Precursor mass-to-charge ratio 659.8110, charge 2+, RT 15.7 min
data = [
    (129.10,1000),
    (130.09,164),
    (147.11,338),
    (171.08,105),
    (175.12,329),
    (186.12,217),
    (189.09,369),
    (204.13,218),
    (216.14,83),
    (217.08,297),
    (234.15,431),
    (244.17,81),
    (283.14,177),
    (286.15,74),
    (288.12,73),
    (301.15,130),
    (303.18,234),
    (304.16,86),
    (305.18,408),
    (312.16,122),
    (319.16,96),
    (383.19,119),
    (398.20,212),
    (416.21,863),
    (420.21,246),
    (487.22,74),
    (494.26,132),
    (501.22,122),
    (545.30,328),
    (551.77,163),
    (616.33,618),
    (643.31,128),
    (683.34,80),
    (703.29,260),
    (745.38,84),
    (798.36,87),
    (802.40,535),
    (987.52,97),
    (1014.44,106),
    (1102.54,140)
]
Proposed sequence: SEN(+0.98)GKGEPVDASK
Probability correct: 0.99
PTMs: deamidation on N3
Formula: C53H87N15O24
Precursor mass error: +2.0 ppm
Matched intensity: 64%
Order not fixed by the main ion series: S1-E2, G4-K5, P8-V9
Fragment annotation: 129.10 (y1-H2O), 130.09 (y1-NH3), 147.11 (y1), 186.12 (internal-GK), 189.09 (a2), 216.14 (y2-H2O), 217.08 (b2), 234.15 (y2), 301.15 (internal-N(+0.98)GK), 305.18 (y3), 312.16 (internal-PVD), 383.19 (internal-GEPV), 420.21 (y4), 494.26 (y10++), 551.77 (y11++), 616.33 (y6), 703.29 (b7), 745.38 (y7), 802.40 (y8), 987.52 (y10), 1014.44 (b10), 1102.54 (y11)

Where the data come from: organism=Homo sapiens. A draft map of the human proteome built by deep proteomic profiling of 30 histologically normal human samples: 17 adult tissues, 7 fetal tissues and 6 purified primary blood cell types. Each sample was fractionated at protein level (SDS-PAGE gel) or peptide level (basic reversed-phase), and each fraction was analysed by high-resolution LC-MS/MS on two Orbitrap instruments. Experimental condition: clinical group: histologically normal; time: adult; material: frontal cortex; extract: basic reversed-phase peptide fractionation; method: basic reversed-phase fractionation, LTQ Orbitrap Elite; fraction: 08. Protein cleavage by trypsin. Fragmentation used: HCD.